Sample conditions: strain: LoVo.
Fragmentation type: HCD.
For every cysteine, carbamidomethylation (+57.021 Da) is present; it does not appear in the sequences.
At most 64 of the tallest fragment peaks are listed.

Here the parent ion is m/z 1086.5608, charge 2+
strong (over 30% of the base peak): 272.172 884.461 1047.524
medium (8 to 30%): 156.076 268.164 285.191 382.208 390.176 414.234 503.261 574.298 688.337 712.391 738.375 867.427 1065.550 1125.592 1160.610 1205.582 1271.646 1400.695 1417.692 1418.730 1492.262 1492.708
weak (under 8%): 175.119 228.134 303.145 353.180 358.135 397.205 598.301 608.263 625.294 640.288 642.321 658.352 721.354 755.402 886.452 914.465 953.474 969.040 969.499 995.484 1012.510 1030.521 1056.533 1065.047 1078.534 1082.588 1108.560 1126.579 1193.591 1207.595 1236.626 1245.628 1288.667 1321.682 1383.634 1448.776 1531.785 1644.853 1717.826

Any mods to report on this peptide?
Yes, it has carbamylation on the N-terminus.

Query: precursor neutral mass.
By the relation M = (m/z − 1.00728) × 2, M is 2171.107 Da.

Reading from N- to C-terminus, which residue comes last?
Histidine (H).

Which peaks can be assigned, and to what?
y1+ +H	156.076
y2+ +F	303.145
y3+ +S	390.176
y4+ +I	503.261
y5+ +A	574.298
y6+ +N	688.337
y9+ +YPV	1047.524
y10+ +I	1160.610
y12+ +EQ	1417.692
y14+ +NI	1644.853
b2+ +(+43.01)-LK	285.191
b3+ +E	414.234
b5+ +NN	642.321
b6+ +I	755.402
b7+ +E	884.461
b8+ +Q	1012.510
b9+ +I	1125.592
b10+ +Y	1288.667
y12-NH3+	1400.695
b2-NH3+	268.164
b3-NH3+	397.205
b5-NH3+	625.294
b6-NH3+	738.375
b7-NH3+	867.427
b8-NH3+	995.484
b9-NH3+	1108.560
b10-NH3+	1271.646
NI internal	228.134
ENN internal	358.135
PVNA internal	382.208

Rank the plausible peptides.
(+43.01)-LKENNIEQIYPVNAISFH 98%

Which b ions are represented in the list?
b2, b3, b5, b6, b7, b8, b9 and b10.